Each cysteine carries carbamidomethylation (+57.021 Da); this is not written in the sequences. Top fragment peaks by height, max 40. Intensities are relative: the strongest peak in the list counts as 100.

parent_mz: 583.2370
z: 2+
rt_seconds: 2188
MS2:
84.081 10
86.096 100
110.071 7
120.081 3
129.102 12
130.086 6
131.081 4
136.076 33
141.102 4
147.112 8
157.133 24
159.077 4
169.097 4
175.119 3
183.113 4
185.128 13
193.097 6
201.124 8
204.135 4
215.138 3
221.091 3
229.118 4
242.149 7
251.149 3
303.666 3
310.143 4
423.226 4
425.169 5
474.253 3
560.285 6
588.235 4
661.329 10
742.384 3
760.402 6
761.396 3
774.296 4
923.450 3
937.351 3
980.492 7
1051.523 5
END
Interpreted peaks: immonium K-NH3 84.081, immonium L/I 86.096, y1-H2O+ 129.102, y1-NH3+ 130.086, immonium Y 136.076, y1+ 147.112, int YG-CO 193.097, a2+ 201.124, int YG 221.091, b2+ 229.118, y3+ 425.169, y4+ 588.235, y6+ 774.296, y7+ 937.351
Rank 1: IDYGEYM[Dioxidation]DK (confidence 75%); none of these (confidence 25%)
Precursor neutral mass: 1164.459 Da

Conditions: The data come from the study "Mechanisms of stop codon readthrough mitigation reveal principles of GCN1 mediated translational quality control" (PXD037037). Species in the dataset: Caenorhabditis elegans and Homo sapiens. Digestion protease: trypsin. These are HCD spectra acquired on Q Exactive HF.